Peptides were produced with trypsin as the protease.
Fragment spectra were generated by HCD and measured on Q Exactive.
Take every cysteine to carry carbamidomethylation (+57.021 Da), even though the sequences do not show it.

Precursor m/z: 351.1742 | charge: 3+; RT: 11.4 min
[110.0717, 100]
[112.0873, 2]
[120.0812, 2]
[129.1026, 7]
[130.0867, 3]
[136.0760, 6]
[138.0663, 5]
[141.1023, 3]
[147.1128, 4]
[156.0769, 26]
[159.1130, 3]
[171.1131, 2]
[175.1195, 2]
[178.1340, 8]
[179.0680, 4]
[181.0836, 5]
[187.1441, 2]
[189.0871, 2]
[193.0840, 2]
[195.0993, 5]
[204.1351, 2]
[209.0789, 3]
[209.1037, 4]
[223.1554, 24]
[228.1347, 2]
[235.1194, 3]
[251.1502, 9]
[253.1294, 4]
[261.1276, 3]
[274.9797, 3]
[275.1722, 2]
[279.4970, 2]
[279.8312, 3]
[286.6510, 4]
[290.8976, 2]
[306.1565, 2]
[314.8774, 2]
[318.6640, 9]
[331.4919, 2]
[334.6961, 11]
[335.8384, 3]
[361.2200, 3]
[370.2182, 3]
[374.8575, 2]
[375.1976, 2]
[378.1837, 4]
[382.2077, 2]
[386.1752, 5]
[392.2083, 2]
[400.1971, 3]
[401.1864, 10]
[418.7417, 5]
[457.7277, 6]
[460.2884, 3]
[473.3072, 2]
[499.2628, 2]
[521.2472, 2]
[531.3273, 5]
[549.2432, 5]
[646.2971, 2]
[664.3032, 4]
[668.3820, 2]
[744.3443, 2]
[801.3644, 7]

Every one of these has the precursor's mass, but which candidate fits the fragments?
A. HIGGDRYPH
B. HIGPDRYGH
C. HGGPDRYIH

Answer: A, HIGGDRYPH. The counts of b and y ions that match are 10 for A, 6 for B and 2 for C.

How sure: very high
Marked peaks: 110.0717 [imm H], 156.0769 [y1], 223.1554 [a2], 401.1864 [y7^2], 318.6640 [b6^2], 251.1502 [b2], 801.3644 [y7], 136.0760 [imm Y], 457.7277 [y8^2], 138.0663 [y1-18], 253.1294 [y2], 286.6510 [y4^2], 235.1194 [y2-18], 400.1971 [b7^2], 228.1347 [IGG internal], 112.0873 [imm R-17], 171.1131 [IG internal], 744.3443 [y6]